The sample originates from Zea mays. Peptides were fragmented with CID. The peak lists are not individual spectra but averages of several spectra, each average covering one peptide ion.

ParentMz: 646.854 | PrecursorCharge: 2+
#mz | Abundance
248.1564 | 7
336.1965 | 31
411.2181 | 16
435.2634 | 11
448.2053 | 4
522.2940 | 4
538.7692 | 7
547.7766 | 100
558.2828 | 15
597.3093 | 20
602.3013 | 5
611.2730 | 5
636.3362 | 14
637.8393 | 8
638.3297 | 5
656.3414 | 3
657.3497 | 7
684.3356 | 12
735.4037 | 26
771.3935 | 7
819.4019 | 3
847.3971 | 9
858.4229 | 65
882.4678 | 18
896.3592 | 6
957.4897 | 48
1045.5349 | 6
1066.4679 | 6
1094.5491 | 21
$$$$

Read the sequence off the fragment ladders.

Since the precursor at m/z 646.854 has charge 2+, its neutral mass is 1291.693 Da.

y ions, from the C-terminus, starting at water plus a proton (19.018):
y2 248.1564: +229.1386 = a gap consistent with K + T
y3 411.2181: +163.0617 = Y
y4 558.2828: +147.0647 = F
y5 657.3497: +99.0669 = V
y6 771.3935: +114.0438 = N
y7 858.4229: +87.0294 = S
y8 957.4897: +99.0668 = V
y9 1094.5491: +137.0594 = H
Whole peptide (MH+) minus the last y ion: 198.15 = a gap consistent with V + V

We read the b series from the N-terminus, starting from a proton (1.007):
b? 336.1965: +335.1892 = a gap of unknown composition
b? 435.2634: +99.0669 = V
b? 522.2940: +87.0306 = S
b? 636.3362: +114.0422 = N
b? 735.4037: +99.0675 = V
b? 882.4678: +147.0641 = F
b? 1045.5349: +163.0671 = Y
MH+ minus water minus the last b ion: 229.16 = a gap consistent with K + T

That gives <gap 198.15>HVSNVFY<gap 229.1386>; these steps do not settle the rest.

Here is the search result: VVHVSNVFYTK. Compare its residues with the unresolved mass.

- VV: calculated 198.137, observed 198.15
- TK: calculated 229.143, observed 229.1386
Peptide mass: 1291.692 Da (calculated).

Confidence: firm, 99%
Annotated peaks: 547.78 [y9++], 858.42 [y7+], 957.49 [y8+], 336.20 [b3+], 735.40 [b7+], 1094.55 [y9+], 597.31 [y10++], 882.47 [b8+], 411.22 [y3+], 558.28 [y4+], 636.34 [b6+], 435.26 [b4+], 637.84 [precursor-H2O++], 538.77 [y9-H2O++], 771.39 [y6+], 248.16 [y2+], 657.35 [y5+], 1045.53 [b9+], 638.33 [precursor-NH3++], 522.29 [b5+], 448.21 [SNVF internal]